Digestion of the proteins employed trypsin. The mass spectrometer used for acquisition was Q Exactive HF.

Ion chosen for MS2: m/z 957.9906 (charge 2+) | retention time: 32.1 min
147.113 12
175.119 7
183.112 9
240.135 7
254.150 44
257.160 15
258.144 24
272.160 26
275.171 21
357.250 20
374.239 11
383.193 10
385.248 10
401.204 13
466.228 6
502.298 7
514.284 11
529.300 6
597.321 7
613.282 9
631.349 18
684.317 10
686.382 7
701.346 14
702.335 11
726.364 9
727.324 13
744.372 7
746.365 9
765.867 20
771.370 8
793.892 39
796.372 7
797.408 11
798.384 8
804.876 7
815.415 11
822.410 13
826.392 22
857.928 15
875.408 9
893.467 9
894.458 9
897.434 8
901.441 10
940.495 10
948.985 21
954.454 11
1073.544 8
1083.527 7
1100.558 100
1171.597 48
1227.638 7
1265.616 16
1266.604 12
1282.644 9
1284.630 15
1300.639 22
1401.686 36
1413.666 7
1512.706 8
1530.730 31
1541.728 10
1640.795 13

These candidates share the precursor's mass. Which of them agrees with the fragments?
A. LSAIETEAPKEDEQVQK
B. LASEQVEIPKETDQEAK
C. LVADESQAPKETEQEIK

A. b and y ions matched: 26 for A, 5 for B and 2 for C.

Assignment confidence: 99%
Assignments: {"1100.558": "y9", "1171.597": "y10", "254.150": "b3-H2O", "1401.686": "y12", "1530.730": "y13", "272.160": "b3", "258.144": "y2-NH3", "1300.639": "y11", "948.985": "precursor-H2O²⁺", "275.171": "y2", "357.250": "a4", "765.867": "y13²⁺", "857.928": "y15²⁺", "1284.630": "b12", "257.160": "y2-H2O", "701.346": "y12²⁺", "822.410": "y14²⁺", "1640.795": "b15", "401.204": "internal SAIE", "727.324": "internal PKEDEQ", "147.113": "y1", "374.239": "y3", "514.284": "b5", "815.415": "b8", "797.408": "b8-H2O", "385.248": "b4", "901.441": "y16²⁺", "1541.728": "b14", "183.112": "b2-H2O", "894.458": "b9-H2O", "875.408": "y7", "746.365": "y6", "726.364": "b7-H2O", "1512.706": "y13-H2O", "771.370": "b14²⁺", "502.298": "y4", "744.372": "b7", "1083.527": "y9-NH3", "597.321": "b6-H2O", "1413.666": "b13"}